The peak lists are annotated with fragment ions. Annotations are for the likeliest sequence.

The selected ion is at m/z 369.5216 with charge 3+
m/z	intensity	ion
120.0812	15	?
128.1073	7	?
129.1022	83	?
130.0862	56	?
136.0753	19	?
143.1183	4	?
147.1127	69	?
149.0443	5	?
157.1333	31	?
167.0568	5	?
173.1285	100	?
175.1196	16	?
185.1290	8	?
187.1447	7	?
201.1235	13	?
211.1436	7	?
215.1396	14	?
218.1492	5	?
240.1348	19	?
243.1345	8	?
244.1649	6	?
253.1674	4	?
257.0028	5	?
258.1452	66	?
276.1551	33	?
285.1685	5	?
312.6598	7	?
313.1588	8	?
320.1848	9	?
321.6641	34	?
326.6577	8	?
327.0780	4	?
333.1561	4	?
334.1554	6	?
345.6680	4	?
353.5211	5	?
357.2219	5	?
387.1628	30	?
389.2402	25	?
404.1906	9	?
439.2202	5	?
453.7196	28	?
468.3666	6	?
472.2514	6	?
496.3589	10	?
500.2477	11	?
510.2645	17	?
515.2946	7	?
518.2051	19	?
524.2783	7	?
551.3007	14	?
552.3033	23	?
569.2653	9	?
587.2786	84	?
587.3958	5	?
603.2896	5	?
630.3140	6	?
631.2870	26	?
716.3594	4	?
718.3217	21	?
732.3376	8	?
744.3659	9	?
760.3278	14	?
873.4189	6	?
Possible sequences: unassigned

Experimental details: Protease for the digest: trypsin. Spectra from Q Exactive HF.